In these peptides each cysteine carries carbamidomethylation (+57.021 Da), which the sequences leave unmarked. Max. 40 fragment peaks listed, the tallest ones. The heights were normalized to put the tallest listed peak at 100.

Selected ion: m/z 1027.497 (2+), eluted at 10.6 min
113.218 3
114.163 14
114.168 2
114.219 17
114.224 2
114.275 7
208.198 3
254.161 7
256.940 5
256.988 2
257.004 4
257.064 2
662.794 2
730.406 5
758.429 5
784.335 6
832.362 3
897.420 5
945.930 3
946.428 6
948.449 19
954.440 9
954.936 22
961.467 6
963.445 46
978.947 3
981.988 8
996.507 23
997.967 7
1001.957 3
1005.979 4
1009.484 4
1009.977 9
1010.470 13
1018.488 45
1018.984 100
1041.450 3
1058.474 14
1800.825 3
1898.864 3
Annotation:
730.406	y6
996.507	y8 +HE
1800.825	y15
254.161	b2 +RP
1058.474	b9
662.794	b11 2+ +HE
784.335	b13 2+ +NE
897.420	b15 2+ +LL
954.440	b16 2+ +N
1041.450	b9-NH3
832.362	b14-NH3 2+
945.930	b16-NH3 2+
1018.488	precursor-H2O 2+
1018.984	precursor-NH3 2+
946.428	b16-NH3 2+ M+1
Top hit: RPQGSTCRDHENELLNK
Estimated confidence: 0.90
Elemental formula: C82H136N30O30S | Calculated monoisotopic mass: 2052.9759 Da | Share of listed intensity explained: 52% | Bond coverage: 6 of 16 | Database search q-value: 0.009 | Protein: Complement C2 (C2, P06681)

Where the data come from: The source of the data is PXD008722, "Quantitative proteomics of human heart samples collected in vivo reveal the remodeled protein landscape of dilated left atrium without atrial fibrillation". The sample was sourced from Homo sapiens. Sample conditions: material: right atrium biopsy; clinical group: mitral valve regurgitation; fraction: 3. Digested with trypsin. These are HCD spectra acquired on Q Exactive.